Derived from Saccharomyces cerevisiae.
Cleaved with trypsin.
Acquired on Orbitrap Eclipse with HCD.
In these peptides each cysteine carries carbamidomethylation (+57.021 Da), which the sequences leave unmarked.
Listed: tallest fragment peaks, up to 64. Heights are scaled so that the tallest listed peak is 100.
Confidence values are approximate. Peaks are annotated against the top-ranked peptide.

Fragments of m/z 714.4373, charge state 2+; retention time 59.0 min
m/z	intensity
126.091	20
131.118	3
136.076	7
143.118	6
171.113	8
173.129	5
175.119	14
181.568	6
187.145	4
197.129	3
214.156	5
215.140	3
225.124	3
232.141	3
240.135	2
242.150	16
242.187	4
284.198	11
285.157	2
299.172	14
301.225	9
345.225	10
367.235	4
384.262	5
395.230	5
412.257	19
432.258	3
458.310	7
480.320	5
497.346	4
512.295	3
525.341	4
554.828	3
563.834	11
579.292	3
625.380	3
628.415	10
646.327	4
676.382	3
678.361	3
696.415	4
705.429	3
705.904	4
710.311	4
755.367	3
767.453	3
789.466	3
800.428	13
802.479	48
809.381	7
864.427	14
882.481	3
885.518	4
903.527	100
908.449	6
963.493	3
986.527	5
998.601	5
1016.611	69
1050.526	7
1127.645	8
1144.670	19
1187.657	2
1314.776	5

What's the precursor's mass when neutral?
Evaluating 2 × (m/z − 1.00728) gives 1426.860 Da.

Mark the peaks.
m/z 175.119: y1
m/z 345.225: y2
m/z 458.310: y3
m/z 628.415: y4
m/z 802.479: y6
m/z 903.527: y7
m/z 1016.611: y8
m/z 1144.670: y9
m/z 1314.776: y11
m/z 171.113: b2
m/z 284.198: b3
m/z 412.257: b4
m/z 525.341: b5
m/z 885.518: y7-H2O
m/z 998.601: y8-H2O
m/z 1127.645: y9-NH3
m/z 563.834: y9-H2O^2
m/z 395.230: b4-NH3
m/z 143.118: a2
m/z 384.262: a4
m/z 497.346: a5
m/z 705.429: parent-H2O^2
m/z 187.145: internal LT-CO
m/z 197.129: internal LT-H2O
m/z 214.156: internal LQ-CO
m/z 215.140: internal LT
m/z 242.150: internal LQ
m/z 299.172: internal GLQ
m/z 126.091: Imm-K(ac)-NH3

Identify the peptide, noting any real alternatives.
LGLQLTSSK(+42.01)LK(+42.01)R [90%]

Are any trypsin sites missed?
None were missed.